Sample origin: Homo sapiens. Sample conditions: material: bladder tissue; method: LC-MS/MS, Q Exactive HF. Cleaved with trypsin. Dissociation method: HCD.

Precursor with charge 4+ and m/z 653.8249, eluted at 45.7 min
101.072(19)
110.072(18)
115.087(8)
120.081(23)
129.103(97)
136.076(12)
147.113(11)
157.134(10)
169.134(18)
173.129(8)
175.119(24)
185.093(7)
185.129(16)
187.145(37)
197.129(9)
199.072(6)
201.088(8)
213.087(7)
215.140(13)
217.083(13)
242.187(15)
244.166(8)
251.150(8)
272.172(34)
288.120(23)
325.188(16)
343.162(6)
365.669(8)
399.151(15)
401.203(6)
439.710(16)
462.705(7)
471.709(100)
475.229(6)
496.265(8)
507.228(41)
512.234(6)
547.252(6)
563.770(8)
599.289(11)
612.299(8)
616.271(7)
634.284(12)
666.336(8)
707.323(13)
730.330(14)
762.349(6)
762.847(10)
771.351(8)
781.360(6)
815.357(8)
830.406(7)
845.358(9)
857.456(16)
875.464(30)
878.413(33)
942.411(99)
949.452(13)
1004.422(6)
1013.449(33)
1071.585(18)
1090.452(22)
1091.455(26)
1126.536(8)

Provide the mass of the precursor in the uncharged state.
From (m/z − 1.00728) × 4 we get 2611.270 Da.

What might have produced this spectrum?
LKPSASFGSPVQSEALAPDSM[Oxidation]SHPR (prob. 0.99)

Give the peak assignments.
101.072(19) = Q immonium
110.072(18) = H immonium
115.087(8) = ?
120.081(23) = F immonium
129.103(97) = ?
136.076(12) = ?
147.113(11) = ?
157.134(10) = int AL-CO
169.134(18) = int PV-CO
173.129(8) = ?
175.119(24) = y1
185.093(7) = int PS
185.129(16) = int AL
187.145(37) = ?
197.129(9) = int PV
199.072(6) = int SE-H2O
201.088(8) = int EA
213.087(7) = int PD
215.140(13) = ?
217.083(13) = int SE
242.187(15) = b2
244.166(8) = ?
251.150(8) = ?
272.172(34) = y2
288.120(23) = int SEA
325.188(16) = int PVQ
343.162(6) = int PSAS
365.669(8) = y6^2
399.151(15) = ?
401.203(6) = int SEAL
439.710(16) = y8-CH4SO^2
462.705(7) = y8-H2O^2
471.709(100) = y8^2
475.229(6) = y9-CH4SO^2
496.265(8) = y4
507.228(41) = y9^2
512.234(6) = ?
547.252(6) = int PSASFG
563.770(8) = y10^2
599.289(11) = y11^2
612.299(8) = int PVQSEA
616.271(7) = ?
634.284(12) = ?
666.336(8) = y6-CH4SO
707.323(13) = y13^2
730.330(14) = y6
762.349(6) = y14-H2O^2
762.847(10) = y14-NH3^2
771.351(8) = y14^2
781.360(6) = y7-CH4SO
815.357(8) = ?
830.406(7) = ?
845.358(9) = y7
857.456(16) = b9-H2O
875.464(30) = b9
878.413(33) = y8-CH4SO
942.411(99) = y8
949.452(13) = y9-CH4SO
1004.422(6) = ?
1013.449(33) = y9
1071.585(18) = b11
1090.452(22) = ?
1091.455(26) = ?
1126.536(8) = y10

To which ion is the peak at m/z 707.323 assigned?
The peak at m/z 707.323 is y13^2: the last 13 residues (SEALAPDSMSHPR), charge 2+.